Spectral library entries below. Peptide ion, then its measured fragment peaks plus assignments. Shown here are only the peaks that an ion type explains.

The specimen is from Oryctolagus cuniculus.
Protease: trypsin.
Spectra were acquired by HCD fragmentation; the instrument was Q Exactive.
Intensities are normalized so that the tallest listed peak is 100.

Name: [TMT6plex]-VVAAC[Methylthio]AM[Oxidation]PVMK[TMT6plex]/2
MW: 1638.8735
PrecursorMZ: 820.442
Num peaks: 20
230.170 100 whole tag
301.243 45 a1
329.238 56 b1
376.275 31 y1
400.312 17 a2
428.307 37 b2
439.113 8 int(AC[Methylthio]AM[Oxidation])
499.343 32 b3
507.315 22 y2
570.380 31 b4
703.436 29 y4
719.378 18 b5
786.470 15 y5-64
788.444 43 precursor-64^2
790.412 28 b6
857.510 9 y6-64
873.450 11 b7-64
1006.508 17 y7-64
1148.578 16 y9-64
1247.644 18 y10-64
Estimated probability: 0.99